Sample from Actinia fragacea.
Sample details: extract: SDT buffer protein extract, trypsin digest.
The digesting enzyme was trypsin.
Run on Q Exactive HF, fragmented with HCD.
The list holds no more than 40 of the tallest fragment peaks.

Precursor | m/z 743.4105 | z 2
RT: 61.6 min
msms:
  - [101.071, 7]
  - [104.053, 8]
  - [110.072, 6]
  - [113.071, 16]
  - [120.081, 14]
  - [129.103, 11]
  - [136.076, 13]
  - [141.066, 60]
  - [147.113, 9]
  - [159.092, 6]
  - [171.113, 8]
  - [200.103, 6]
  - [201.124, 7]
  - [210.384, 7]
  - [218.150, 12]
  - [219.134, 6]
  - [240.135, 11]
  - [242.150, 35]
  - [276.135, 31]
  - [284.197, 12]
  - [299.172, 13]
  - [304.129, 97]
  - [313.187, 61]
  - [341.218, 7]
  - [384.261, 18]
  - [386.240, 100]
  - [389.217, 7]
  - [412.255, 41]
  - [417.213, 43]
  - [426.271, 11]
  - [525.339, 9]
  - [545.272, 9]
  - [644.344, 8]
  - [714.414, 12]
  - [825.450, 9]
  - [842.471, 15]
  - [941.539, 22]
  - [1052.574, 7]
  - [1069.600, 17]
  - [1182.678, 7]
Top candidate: [Carbamyl]-PYLQVQTNIPAAK (85%) / anything else (15%)
Elemental formula: C67H108N18O20
Calculated mass: 1484.7987 Da
Precursor error: +5.2 ppm
Explained intensity: 72%
From protein: L-dopachrome isomerase (LOC116288847, A0A6P8HG44)
Neutral mass: 1484.806 Da
Identified fragments: {"y1": 147.11, "y2": 218.15, "y4": 386.24, "y7": 714.41, "y8": 842.47, "y9": 941.54, "y10": 1069.60, "y11": 1182.68, "b1": 141.07, "b2": 304.13, "b3": 417.21, "b4": 545.27, "b5": 644.34, "y1-H2O": 129.10, "y2-NH3": 201.12, "y8-NH3": 825.45, "y10-NH3": 1052.57, "a1": 113.07, "a2": 276.14, "a3": 389.22, "PAA internal": 240.14, "LQ internal": 242.15, "LQV internal": 341.22, "imm(Q)": 101.07, "imm(Y)": 136.08}